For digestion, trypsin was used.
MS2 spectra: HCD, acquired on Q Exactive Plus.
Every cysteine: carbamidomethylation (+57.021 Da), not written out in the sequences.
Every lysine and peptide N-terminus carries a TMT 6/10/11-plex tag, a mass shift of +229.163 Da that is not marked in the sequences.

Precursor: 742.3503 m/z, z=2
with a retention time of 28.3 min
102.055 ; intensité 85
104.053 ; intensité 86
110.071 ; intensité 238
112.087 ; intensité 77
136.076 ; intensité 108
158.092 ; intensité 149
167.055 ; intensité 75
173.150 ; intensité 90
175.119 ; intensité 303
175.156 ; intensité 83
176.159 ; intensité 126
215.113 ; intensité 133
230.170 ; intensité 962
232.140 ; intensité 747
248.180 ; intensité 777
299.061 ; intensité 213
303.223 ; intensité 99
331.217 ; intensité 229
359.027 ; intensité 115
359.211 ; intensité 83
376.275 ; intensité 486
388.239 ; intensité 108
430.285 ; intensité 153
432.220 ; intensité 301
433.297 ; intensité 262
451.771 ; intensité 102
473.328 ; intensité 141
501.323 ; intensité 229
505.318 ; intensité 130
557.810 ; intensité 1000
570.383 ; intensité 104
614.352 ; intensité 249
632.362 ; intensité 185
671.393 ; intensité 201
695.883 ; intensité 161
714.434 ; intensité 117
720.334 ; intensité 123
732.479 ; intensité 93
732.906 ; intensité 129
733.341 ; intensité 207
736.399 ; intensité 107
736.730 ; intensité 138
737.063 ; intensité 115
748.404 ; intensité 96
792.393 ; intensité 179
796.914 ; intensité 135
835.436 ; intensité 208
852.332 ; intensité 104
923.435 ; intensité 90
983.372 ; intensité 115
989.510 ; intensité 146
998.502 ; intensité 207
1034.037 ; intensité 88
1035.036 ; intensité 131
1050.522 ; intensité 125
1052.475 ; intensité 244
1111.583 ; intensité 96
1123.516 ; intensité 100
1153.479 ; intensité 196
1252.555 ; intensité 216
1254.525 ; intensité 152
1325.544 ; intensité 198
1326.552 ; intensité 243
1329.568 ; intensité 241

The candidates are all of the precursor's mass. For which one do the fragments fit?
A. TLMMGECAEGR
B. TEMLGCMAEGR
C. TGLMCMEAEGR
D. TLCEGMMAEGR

C. The matched b and y ions number 8 for A, 8 for B, 15 for C and 8 for D.

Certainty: confident, 99%
Fragment assignments:
175.119  y1
232.140  y2
432.220  y4
852.332  y7
983.372  y8
1153.479  y10
331.217  b1
388.239  b2
501.323  b3
632.362  b4
792.393  b5
923.435  b6
1052.475  b7
1123.516  b8
1252.555  b9
158.092  y1-NH3
215.113  y2-NH3
614.352  b4-H2O
303.223  a1
473.328  a3
733.341  precursor-H2O^2
102.055  imm E
104.053  imm M
112.087  imm R-NH3
230.170  tag ion